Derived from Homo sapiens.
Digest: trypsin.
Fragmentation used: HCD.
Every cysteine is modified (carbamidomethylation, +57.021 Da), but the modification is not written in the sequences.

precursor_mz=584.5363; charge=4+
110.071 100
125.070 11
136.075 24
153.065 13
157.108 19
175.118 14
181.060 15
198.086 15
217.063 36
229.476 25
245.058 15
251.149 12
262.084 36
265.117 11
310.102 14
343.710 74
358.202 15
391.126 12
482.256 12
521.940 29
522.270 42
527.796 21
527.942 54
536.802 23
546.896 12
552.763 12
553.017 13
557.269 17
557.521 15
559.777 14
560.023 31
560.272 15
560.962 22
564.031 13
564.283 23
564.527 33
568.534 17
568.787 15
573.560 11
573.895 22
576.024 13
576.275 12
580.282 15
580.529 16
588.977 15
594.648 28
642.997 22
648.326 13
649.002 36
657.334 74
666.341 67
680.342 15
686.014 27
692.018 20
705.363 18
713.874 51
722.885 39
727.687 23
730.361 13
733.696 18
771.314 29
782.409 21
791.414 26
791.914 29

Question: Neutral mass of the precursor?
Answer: 2334.116 Da. Working: subtract the proton mass 1.00728 from the m/z, then multiply by 4.

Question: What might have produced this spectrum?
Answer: M(ox)NEYTVHLGSDTLGDRRAQR [high, 99%]

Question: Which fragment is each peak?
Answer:
- y1, 175.118
- y5(2+), 343.710
- y5(3+), 229.476
- y9(2+), 536.802
- y9(3+), 358.202
- y12(2+), 666.341
- y13(2+), 722.885
- y13(3+), 482.256
- y14(2+), 791.414
- y14(3+), 527.942
- y15(3+), 560.962
- y16(3+), 594.648
- y17(3+), 649.002
- y18(3+), 692.018
- b2, 262.084
- b3, 391.126
- y1-H2O, 157.108
- y9-H2O(2+), 527.796
- y12-H2O(2+), 657.334
- y13-H2O(2+), 713.874
- y14-H2O(2+), 782.409
- b2-CH4SO, 198.086
- b2-NH3, 245.058
- precursor-CH4SO(4+), 568.534
- precursor-NH3(4+), 580.282
- internal-HL, 251.149
- internal-YT, 265.117
- imm(H), 110.071
- imm(Y), 136.075
- precursor-CH4SO(4+) 13C, 568.787
- precursor-NH3(4+) 13C, 580.529
- y14(2+) 13C, 791.914